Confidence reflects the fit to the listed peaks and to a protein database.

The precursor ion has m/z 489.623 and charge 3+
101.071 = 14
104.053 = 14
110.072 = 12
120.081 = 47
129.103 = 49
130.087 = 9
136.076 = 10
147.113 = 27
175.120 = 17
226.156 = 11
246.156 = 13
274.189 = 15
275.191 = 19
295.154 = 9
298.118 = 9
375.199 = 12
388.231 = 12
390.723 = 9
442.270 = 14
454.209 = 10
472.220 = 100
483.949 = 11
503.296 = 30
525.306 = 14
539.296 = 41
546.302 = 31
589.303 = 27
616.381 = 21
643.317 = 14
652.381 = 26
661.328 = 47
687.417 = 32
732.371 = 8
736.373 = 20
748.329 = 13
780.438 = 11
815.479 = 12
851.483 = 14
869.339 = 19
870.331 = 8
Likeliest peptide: ERPGVIQAIKEAR
Conf.: 99%
Theoretical neutral mass: 1465.8365 Da
Explained intensity: 33%
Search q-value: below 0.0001
Protein match: Transcription elongation factor GreA (greA, Q725M4)
Location: 24-36
Observed mass: 1465.847 Da
Residues whose order the peaks leave open: E1-V5
Matched peaks: 175.120 is y_1, 246.156 is y_2, 375.199 is y_3, 503.296 is y_4, 616.381 is y_5, 687.417 is y_6, 815.479 is y_7, 539.296 is b_5, 652.381 is b_6, 780.438 is b_7, 390.723 is b_7^2, 851.483 is b_8, 483.949 is parent-NH3^3, 442.270 is internal AIKE, 101.071 is Q immonium

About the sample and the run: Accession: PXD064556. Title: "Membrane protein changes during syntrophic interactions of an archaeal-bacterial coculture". The study's record names Nitratidesulfovibrio vulgaris str. Hildenborough and Methanococcus maripaludis S2. Conditions of this sample: material: whole cells; medium: CCMA medium, anaerobic, 37 °C; time: stationary phase. Enzyme used for proteolysis: trypsin. Spectra from Orbitrap Exploris 480, fragmentation method HCD.